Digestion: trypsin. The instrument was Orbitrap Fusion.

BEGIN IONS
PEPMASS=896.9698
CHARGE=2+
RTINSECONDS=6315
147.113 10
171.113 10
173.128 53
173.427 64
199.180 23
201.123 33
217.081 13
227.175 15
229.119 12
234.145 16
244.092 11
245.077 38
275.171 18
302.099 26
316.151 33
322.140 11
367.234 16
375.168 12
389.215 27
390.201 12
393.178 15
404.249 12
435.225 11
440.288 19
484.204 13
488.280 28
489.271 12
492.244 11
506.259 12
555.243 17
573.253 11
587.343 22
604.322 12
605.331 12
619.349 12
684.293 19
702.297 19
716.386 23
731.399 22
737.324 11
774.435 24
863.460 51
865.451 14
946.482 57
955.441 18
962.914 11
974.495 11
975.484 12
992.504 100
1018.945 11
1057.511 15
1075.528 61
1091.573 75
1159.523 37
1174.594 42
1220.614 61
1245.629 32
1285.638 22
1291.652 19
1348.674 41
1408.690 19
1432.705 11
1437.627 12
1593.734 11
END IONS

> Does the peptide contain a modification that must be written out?
Yes: deamidation on N10.

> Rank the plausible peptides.
IISAYAVEGN(+0.98)GLAEAVSK (0.98)

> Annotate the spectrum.
147.113,y1
199.180,a2
227.175,b2
234.145,y2
302.099,int(EGN(+0.98))
322.140,int(SAY)
367.234,b4-H2O
393.178,int(SAYA)
404.249,y4
435.225,int(ISAY)
604.322,y6
619.349,b6
774.435,y8
946.482,y10
1057.511,y11-H2O
1075.528,y11
1174.594,y12
1245.629,y13
1408.690,y14